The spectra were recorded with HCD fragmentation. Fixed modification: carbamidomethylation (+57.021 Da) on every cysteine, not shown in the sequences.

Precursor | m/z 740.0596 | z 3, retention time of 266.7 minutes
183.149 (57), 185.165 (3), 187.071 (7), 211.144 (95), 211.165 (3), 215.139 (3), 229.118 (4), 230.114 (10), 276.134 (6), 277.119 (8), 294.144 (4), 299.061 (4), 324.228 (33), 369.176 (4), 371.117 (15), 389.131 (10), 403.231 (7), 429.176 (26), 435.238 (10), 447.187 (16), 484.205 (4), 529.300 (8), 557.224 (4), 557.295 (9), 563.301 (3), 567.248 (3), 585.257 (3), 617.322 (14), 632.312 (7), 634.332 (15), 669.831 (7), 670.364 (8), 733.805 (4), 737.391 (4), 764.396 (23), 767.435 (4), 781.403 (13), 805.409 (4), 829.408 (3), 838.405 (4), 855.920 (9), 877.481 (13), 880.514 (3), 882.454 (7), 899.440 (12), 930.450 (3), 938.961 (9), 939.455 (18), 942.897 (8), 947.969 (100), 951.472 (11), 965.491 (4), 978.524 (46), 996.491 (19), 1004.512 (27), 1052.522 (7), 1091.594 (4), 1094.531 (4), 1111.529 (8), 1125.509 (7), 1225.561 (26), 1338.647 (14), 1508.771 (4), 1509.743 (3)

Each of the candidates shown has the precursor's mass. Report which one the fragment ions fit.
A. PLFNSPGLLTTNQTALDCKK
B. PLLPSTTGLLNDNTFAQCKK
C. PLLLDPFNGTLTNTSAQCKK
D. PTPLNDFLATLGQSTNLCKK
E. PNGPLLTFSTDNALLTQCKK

B = PLLPSTTGLLNDNTFAQCKK.

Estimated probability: 99%
Ion assignments:
- a2, 183.149
- b2, 211.144
- b3, 324.228
- y3, 435.238
- int PSTTGL, 557.295
- y4, 563.301
- y17^3, 632.312
- y5, 634.332
- y11^2, 669.831
- b8, 767.435
- y6, 781.403
- y14^2, 805.409
- y15^2, 855.920
- b9, 880.514
- y7, 882.454
- y16^2, 899.440
- y17-18^2, 938.961
- y17-17^2, 939.455
- y17^2, 947.969
- y8, 996.491
- y18^2, 1004.512
- y9, 1111.529
- y10, 1225.561
- y11, 1338.647
- y13, 1508.771